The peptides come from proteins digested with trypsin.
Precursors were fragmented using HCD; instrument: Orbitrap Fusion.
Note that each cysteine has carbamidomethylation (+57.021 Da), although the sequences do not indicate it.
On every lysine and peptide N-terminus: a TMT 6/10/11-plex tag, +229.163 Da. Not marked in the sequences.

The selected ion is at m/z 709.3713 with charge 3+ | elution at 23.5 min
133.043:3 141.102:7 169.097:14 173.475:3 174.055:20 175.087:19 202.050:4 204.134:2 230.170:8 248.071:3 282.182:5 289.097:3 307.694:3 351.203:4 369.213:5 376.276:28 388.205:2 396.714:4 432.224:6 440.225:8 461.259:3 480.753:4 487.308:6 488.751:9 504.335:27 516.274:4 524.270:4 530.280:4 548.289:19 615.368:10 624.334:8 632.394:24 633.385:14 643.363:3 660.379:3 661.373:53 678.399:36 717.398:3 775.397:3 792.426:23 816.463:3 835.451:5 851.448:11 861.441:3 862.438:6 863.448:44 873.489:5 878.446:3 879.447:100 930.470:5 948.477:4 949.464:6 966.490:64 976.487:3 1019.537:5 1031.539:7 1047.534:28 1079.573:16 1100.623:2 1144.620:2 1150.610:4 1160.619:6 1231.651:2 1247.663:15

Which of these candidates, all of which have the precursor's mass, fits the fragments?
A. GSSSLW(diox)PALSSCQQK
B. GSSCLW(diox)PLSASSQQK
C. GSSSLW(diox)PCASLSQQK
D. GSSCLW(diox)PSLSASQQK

GSSSLW(diox)PALSSCQQK (A).

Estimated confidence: fairly confident, 90%
Peak annotations:
| m/z | ion |
|---|---|
| 879.447 | b6 |
| 966.490 | y6 |
| 661.373 | b5 |
| 376.276 | y1 |
| 1047.534 | b8 |
| 504.335 | y2 |
| 632.394 | y3 |
| 792.426 | y4 |
| 548.289 | b4 |
| 1079.573 | y7 |
| 169.097 | int(PA) |
| 851.448 | a6 |
| 615.368 | y3-NH3 |
| 624.334 | y9²⁺ |
| 230.170 | intact tag |
| 141.102 | int(PA-CO) |
| 949.464 | y6-NH3 |
| 862.438 | y5-NH3 |
| 1160.619 | b9 |
| 487.308 | y2-NH3 |
| 282.182 | int(PAL) |
| 1019.537 | a8 |
| 369.213 | int(PALS) |
| 1150.610 | y8 |
| 396.714 | y4²⁺ |
| 948.477 | y6-H2O |
| 530.280 | b4-H2O |
| 133.043 | Imm-C(cam) |
| 775.397 | y4-NH3 |
| 643.363 | b5-H2O |
| 289.097 | int(CQ) |
| 461.259 | b3 |
| 248.071 | int(SC) |
| 976.487 | b7 |
| 388.205 | y4-NH3²⁺ |